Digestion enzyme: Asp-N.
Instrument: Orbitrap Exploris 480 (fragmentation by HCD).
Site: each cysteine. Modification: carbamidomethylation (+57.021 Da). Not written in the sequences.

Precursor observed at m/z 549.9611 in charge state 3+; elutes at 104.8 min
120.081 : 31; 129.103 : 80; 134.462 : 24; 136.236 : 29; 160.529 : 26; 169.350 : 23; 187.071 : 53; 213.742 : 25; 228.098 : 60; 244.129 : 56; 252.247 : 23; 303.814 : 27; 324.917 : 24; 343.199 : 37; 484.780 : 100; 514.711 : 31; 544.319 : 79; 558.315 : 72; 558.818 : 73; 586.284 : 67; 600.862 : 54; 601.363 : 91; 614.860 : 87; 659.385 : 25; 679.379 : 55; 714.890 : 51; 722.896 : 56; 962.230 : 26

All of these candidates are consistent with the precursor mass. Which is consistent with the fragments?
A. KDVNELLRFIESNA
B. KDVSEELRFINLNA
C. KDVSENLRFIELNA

Candidate A: KDVNELLRFIESNA. The b and y ion matches total 8 for A, 4 for B and 3 for C.

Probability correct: 99%
Fragment assignments:
Imm-F	120.081
y2-NH3+	187.071
b2+	244.129
b3+	343.199
b8++	484.780
b9++	558.315
b9++ 13C	558.818
b5+	586.284
b10++	614.860
b11++	679.379
b12++	722.896